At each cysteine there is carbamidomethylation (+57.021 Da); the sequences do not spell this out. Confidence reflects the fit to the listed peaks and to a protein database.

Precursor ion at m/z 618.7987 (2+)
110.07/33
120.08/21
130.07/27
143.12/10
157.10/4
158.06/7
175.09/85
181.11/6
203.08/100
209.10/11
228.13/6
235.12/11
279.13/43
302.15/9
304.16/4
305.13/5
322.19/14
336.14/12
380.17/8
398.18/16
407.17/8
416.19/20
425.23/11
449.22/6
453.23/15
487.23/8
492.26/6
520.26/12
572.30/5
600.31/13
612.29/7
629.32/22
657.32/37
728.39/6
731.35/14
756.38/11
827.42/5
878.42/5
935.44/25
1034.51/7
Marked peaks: 110.07 imm. H; 120.08 imm. F; 157.10 int VG; 175.09 a2; 181.11 int AH-CO; 203.08 b2; 209.10 int AH; 228.13 int AVG; 235.12 int HP; 279.13 y2; 302.15 b3; 304.16 int VGF; 322.19 int LAH; 336.14 int GFM; 398.18 y3-H2O; 416.19 y3; 449.22 int GFML; 453.23 int MLAH; 487.23 y4; 600.31 y5; 731.35 y6; 878.42 y7; 935.44 y8; 1034.51 y9
Peptide call: MAVGFMLAHPY
Confidence: 99%
Next best: none found
Chemical formula: C58H85N13O13S2; Precursor mass error: -0.2 ppm; Intensity explained: 72%; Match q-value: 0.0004; Precursor neutral mass: 1235.583 Da

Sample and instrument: Species: Homo sapiens. Recorded for this sample: material: sputum. The proteins were cleaved with trypsin. Data acquired on Q Exactive HF.